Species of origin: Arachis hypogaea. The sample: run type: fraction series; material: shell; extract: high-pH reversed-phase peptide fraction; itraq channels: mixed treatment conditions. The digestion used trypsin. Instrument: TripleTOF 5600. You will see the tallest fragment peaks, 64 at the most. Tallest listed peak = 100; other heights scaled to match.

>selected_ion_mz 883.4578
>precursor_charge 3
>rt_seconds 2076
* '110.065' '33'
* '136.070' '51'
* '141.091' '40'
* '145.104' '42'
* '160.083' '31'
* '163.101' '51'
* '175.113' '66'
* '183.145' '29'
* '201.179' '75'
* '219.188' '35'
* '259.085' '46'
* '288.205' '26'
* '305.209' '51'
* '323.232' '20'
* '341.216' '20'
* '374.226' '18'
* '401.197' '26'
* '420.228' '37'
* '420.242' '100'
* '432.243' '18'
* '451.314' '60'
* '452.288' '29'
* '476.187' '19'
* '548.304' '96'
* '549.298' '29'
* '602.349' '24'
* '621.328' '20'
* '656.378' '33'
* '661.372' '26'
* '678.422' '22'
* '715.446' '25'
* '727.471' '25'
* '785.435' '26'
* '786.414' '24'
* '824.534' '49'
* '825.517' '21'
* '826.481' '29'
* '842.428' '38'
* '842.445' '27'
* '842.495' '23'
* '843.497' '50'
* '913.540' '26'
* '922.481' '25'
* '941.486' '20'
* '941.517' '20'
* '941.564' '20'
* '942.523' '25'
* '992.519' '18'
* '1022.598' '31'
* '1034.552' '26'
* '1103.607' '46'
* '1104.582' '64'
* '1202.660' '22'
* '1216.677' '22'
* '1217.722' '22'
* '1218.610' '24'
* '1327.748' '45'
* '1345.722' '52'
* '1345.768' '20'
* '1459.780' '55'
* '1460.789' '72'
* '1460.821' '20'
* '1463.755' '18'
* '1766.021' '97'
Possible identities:
- [iTRAQ8plex]-FFGEGVYNC[Carbamidomethyl]AGC[Carbamidomethyl]GTPLYK[iTRAQ8plex] (high)
Molecular formula: C106[13C]14H178N28[15N]2O33S2
Theoretical neutral mass: 2647.3024 Da
Bond coverage: 10 of 17
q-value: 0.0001
Source protein: Peptide-methionine (R)-S-oxide reductase (Ahy_A03g011777, A0A445DRQ7)
Protein positions: 111-128
Fragment ions: 451.314 = y1, 452.288 = b1, 656.378 = b3, 727.471 = y3, 785.435 = b4, 824.534 = y4, 842.428 = b5, 941.517 = b6, 1104.582 = b7, 1218.610 = b8